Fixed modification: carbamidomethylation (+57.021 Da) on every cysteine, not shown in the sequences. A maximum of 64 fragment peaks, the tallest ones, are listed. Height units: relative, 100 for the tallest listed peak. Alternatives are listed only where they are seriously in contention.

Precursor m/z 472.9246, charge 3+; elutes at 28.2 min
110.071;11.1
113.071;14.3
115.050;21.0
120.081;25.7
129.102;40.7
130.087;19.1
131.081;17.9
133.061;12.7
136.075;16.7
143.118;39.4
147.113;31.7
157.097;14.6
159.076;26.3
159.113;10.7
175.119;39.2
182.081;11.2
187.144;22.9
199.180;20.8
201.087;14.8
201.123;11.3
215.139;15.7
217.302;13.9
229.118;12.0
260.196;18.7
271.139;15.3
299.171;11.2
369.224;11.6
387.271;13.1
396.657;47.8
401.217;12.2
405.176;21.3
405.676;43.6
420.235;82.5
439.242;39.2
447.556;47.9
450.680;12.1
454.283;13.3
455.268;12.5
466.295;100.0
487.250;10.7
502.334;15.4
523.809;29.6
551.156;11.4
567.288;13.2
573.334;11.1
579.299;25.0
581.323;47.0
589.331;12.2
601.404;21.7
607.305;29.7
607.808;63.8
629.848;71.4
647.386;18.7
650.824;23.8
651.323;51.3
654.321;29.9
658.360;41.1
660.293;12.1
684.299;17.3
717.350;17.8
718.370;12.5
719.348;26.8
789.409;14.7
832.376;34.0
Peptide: TGPDDKRPYLVR
Chance of being right: 0.99
Elemental formula: C62H101N19O19 | Calculated mass: 1415.7521 Da | Error: -0.1 ppm | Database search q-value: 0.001 | Protein match: Uncharacterized protein (A0A0F7SKG6) | Protein positions: 140-151 | Species: Phaffia rhodozyma | Order not fixed by the main ion series: K6-R7, P8-Y9, L10-V11
Interpreted peaks: 131.081 is a2, 136.075 is immonium Y, 159.076 is b2, 175.119 is y1, 387.271 is y3, 420.235 is y10³⁺, 439.242 is y11³⁺, 466.295 is y7²⁺, 523.809 is y8²⁺, 581.323 is y9²⁺, 629.848 is y10²⁺, 647.386 is y5, 658.360 is y11²⁺

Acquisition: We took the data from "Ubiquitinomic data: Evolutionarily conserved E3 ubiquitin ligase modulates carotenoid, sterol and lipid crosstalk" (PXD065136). The specimen is from Phaffia rhodozyma. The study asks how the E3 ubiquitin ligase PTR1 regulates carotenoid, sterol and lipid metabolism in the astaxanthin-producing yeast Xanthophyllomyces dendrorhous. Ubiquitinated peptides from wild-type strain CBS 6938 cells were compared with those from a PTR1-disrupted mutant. Recorded for this sample: strain: CBS 6938; material: cells; time: 12 h culture; extract: K-ε-GG ubiquitin remnant peptide enrichment. The protease here was trypsin. These are HCD spectra acquired on Q Exactive HF-X.